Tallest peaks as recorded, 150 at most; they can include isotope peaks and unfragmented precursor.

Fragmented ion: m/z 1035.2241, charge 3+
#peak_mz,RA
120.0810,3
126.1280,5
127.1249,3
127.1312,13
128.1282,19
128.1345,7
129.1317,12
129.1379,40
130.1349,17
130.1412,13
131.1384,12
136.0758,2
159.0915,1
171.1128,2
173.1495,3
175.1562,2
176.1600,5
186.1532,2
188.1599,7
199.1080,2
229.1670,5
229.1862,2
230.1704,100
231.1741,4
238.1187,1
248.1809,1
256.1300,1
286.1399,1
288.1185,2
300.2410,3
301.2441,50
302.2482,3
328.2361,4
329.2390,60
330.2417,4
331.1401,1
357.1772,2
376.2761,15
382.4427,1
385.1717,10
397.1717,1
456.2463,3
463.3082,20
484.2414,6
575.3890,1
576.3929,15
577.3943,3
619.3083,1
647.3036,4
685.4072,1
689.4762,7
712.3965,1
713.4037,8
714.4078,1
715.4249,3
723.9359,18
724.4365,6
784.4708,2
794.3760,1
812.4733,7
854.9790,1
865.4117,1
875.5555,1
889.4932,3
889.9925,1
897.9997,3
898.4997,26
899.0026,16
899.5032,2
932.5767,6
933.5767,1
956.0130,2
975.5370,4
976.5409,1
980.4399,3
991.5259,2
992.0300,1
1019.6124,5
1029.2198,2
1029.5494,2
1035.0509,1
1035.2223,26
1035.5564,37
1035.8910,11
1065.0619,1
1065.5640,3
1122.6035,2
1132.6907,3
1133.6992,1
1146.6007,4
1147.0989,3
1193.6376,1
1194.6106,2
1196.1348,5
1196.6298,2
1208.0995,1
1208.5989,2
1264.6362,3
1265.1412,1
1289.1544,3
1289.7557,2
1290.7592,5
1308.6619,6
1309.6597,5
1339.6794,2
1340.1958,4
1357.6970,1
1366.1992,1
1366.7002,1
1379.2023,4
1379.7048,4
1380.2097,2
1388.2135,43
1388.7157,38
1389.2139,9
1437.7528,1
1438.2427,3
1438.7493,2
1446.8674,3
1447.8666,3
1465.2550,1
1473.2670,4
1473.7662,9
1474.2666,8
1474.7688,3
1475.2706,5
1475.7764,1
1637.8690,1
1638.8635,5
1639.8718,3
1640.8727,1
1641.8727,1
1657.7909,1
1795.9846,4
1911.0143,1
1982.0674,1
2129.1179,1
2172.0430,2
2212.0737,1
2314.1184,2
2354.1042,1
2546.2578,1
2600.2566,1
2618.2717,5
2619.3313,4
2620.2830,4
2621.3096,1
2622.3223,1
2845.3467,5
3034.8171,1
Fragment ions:
- cleaved tag, 230.17
- b1, 329.24
- a1, 301.24
- y23 2+, 1388.21
- tag reporter, 129.14
- y23 2+ M+1, 1388.72
- precursor 3+ M+1, 1035.56
- y14 2+, 898.50
- precursor 3+, 1035.22
- y2, 463.31
- tag reporter, 128.13
- y11 2+, 723.94
- tag reporter, 130.13
- y14 2+ M+1, 899.00
- y1, 376.28
- y3, 576.39
- tag reporter, 130.14
- tag reporter, 127.13
- tag reporter, 129.13
- tag reporter, 131.14
- precursor 3+ M+2, 1035.89
- int. PTGE, 385.17
- y23 2+ M+2, 1389.21
- b5, 713.40
- tag reporter, 128.13
- b6, 812.47
- y4, 689.48
- b10, 1308.66
- y11 2+ M+1, 724.44
- y6, 932.58
- int. PTGEV, 484.24
- y7, 1019.61
- b10 M+1, 1309.66
- y19 2+, 1196.13
- tag reporter, 126.13
- y10, 1290.76
- y23-H2O 2+ M+1, 1379.70
- b1 M+1, 330.24
- y14, 1795.98
- y18 2+, 1146.60
- cleaved tag M+1, 231.17
- b7, 975.54
- y23-H2O 2+, 1379.20
- int. PTGEVY, 647.30
- y18 2+ M+1, 1147.10
- y11, 1446.87
- b21 2+, 1264.64
- y17 2+ M+1, 1065.56
- a1 M+1, 302.25
- y8, 1132.69
- y21 2+, 1289.15
- y14-H2O 2+, 889.49
- y11-NH3 2+, 715.42
- y3 M+1, 577.39
- F immonium, 120.08
- y11 M+1, 1447.87
- tag reporter, 127.12
- b8, 1122.60
- precursor-H2O 3+ M+1, 1029.55
- y14 2+ M+2, 899.50
- int. TGE, 288.12
- int. PT, 199.11
- int. PT-CO, 171.11
- y19 2+ M+1, 1196.63
- precursor-H2O 3+, 1029.22
- Y immonium, 136.08
- b20 2+ M+1, 1208.60
- y23-H2O 2+ M+2, 1380.21
- y15 2+, 956.01
- y22 2+, 1339.68
- y16 2+, 991.53
- a5, 685.41
- b13, 1657.79
- y17 2+, 1065.06
- b5 M+1, 714.41
- y15, 1911.01
- b9, 1193.64
- y16 2+ M+1, 992.03
- y14-H2O 2+ M+1, 889.99
- int. GEV, 286.14
- y8 M+1, 1133.70
- b7 M+1, 976.54
- int. SGW, 331.14
- y5, 875.56
- b21 2+ M+1, 1265.14
- int. PTG, 256.13
- b20 2+, 1208.10
- y17, 2129.12
- y6 M+1, 933.58
- y16, 1982.07
- y13 2+, 854.98
- int. PTG-H2O, 238.12
- W immonium, 159.09
- b19-NH3, 2212.07
Proposed peptides:
#1 (tmt)-VPTGEVYFADSFDRGTLSGWILSK(tmt) (99%)
Formula: C138[13C]8H221N31[15N]2O41 | Error: +2.3 ppm | Matched intensity: 85% | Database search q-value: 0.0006 | Protein's organism: Homo sapiens

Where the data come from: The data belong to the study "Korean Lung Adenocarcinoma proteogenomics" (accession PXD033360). The origin of the sample is Homo sapiens. The sample: material: lung tissue; clinical group: never-smoker lung adenocarcinoma without EGFR or ALK alteration; extract: tryptic peptides, high-pH reversed-phase fraction, global proteome; fraction: 16. Peptides were generated by digestion with trypsin. The instrument in this experiment was Q Exactive; ions were fragmented by HCD.